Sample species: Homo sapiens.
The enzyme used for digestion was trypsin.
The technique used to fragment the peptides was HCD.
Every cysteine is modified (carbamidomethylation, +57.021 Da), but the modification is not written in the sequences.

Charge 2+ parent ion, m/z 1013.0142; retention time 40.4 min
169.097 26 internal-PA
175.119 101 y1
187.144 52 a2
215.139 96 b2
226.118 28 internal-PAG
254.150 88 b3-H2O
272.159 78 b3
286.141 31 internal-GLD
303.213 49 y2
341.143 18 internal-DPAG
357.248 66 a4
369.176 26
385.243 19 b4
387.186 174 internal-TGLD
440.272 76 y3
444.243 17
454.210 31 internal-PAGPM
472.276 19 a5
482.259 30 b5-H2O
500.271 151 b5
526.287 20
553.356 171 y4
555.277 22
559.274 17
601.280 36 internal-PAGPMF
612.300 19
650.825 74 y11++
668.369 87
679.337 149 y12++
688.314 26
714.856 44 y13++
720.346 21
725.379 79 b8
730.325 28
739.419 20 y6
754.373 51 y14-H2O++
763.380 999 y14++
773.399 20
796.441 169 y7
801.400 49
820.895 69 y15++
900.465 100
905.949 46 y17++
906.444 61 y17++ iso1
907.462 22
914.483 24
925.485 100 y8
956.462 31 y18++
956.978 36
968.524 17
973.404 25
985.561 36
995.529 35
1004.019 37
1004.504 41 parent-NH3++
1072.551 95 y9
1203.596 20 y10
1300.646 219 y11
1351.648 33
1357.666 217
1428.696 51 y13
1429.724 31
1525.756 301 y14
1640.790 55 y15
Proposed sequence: ITGLDPAGPMFEGADIHKR
Confidence: confident, 99%
Formula: C89H141N25O27S; Calculated mass: 2024.0149 Da; Mass error: -0.5 ppm; Intensity explained: 81%; Protein: Endothelial lipase (LIPG, Q9Y5X9); Position in protein: 189-207; Protein's organism: Homo sapiens; Residues whose order the peaks leave open: A14-D15